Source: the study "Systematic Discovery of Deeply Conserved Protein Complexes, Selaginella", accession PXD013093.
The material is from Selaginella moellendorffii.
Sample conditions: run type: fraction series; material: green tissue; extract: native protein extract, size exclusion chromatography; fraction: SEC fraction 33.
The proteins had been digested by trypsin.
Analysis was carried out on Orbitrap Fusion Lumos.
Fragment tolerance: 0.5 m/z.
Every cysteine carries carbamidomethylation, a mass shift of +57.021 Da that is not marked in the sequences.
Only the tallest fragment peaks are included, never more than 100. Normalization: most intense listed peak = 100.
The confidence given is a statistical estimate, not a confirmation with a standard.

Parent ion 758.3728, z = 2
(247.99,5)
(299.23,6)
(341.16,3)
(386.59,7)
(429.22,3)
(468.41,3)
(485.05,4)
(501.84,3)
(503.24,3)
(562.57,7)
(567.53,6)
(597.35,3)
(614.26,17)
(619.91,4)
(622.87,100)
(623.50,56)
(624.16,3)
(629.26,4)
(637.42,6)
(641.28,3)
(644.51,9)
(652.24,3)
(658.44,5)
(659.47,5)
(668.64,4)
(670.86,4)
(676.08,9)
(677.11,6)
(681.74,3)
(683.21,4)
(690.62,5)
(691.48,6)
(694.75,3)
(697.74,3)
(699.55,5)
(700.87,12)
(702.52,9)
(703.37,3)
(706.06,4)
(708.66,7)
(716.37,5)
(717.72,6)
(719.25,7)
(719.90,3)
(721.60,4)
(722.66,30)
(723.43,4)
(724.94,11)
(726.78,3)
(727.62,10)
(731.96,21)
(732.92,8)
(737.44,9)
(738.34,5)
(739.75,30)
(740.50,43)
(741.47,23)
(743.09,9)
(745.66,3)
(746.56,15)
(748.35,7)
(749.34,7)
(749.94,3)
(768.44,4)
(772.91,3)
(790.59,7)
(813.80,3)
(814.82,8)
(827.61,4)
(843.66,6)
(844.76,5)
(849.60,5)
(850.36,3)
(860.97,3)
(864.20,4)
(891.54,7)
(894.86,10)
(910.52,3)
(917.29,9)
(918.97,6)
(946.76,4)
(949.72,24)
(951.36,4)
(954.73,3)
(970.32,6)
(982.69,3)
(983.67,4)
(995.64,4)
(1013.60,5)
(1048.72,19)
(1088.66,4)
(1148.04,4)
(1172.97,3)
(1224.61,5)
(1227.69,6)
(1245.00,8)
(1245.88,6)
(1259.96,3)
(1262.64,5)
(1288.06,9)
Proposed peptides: {"DGVPVVTSAQGENSR": "90%"}
Calculated monoisotopic mass: 1514.7325 Da | Intensity explained: 27% | Stretches of unproven order: D1-V3, P4-V5, S8-A9, G11-R15
Matched peaks:
b5: 468.41
y5: 562.57
b6: 567.53
y12-H2O++: 614.26
y12++: 622.87
b7: 668.64
y6: 690.62
a8: 727.62
b8-H2O: 737.44
b8-H2O iso1: 738.34
y9: 949.72
b10: 954.73
y10: 1048.72
y12: 1245.00
y12 iso1: 1245.88